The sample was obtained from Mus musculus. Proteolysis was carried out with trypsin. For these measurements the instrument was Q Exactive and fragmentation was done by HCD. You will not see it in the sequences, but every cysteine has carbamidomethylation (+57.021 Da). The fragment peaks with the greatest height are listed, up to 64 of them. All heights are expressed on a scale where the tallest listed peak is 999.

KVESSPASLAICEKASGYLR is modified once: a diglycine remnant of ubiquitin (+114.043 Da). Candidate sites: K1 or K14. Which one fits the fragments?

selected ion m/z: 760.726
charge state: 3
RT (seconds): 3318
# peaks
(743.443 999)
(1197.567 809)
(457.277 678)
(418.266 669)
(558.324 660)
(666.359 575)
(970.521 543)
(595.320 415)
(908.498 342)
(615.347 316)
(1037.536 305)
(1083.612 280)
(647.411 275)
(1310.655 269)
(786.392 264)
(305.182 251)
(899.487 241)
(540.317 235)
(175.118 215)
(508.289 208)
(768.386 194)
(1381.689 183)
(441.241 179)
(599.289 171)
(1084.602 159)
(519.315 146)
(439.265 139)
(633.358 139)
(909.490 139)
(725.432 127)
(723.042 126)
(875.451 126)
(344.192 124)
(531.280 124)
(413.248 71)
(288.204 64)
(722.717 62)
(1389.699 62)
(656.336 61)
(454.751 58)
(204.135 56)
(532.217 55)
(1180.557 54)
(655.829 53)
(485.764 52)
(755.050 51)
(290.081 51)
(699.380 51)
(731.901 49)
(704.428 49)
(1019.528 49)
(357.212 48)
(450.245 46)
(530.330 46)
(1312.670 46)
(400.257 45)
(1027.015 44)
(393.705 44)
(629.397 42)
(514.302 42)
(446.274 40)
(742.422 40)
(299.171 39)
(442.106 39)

The signal assigned to y7+ at 908.498, b10+ at 970.521 and y9+ at 1197.567 is compatible with K14 and not with K1. It sits on K14: KVESSPASLAICEK[GG]ASGYLR.

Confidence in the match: very strong
Assigned peaks:
* 175.118 = y1+
* 288.204 = y2+
* 508.289 = y4+
* 595.320 = y5+
* 666.359 = y6+
* 908.498 = y7+
* 454.751 = y7++
* 1037.536 = y8+
* 1197.567 = y9+
* 599.289 = y9++
* 1310.655 = y10+
* 655.829 = y10++
* 1381.689 = y11+
* 875.451 = y15++
* 1027.015 = y18++
* 357.212 = b3+
* 531.280 = b5+
* 699.380 = b7+
* 786.392 = b8+
* 393.705 = b8++
* 899.487 = b9+
* 450.245 = b9++
* 970.521 = b10+
* 485.764 = b10++
* 1083.612 = b11+
* 1019.528 = y8-H2O+
* 1180.557 = y9-NH3+
* 768.386 = b8-H2O+
* 441.241 = b9-H2O++
* 755.050 = p-NH3+++
* 290.081 = int CE
* 532.217 = int CEK[GG]
* 656.336 = y10++ M+1